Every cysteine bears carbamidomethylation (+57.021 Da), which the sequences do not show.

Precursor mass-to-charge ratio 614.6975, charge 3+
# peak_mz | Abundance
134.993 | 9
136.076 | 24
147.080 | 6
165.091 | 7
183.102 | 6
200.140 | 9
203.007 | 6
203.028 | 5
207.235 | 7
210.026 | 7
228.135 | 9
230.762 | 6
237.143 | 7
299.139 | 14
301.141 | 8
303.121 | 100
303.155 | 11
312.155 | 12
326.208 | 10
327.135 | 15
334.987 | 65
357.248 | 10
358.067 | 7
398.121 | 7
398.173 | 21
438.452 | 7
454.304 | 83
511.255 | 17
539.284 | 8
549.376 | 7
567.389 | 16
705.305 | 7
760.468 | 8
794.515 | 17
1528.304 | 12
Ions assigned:
mz,ion
357.248,y3
454.304,y4
567.389,y5
794.515,y7
327.135,b2
398.173,b3
511.255,b4
299.139,a2
312.155,internal PDV
539.284,internal PDVLN
136.076,Y immonium
Ranking:
#1 YYALIPDVLNILPPIK (90%)
Precursor mass error: +0.2 ppm
Share of listed intensity explained: 42%
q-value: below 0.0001
From protein: Importin N-terminal domain-containing protein (FUG_LOCUS562625, A0A2H3GSJ2)
Species: Gibberella zeae
Order taken from the database: I5-L9, N10-I11, P14-K16

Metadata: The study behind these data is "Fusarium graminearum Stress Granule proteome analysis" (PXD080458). The sample under study is from Fusarium graminearum. The sample: extract: stress granule-enriched fraction. The protease here was trypsin. Note that the instrument was Q Exactive.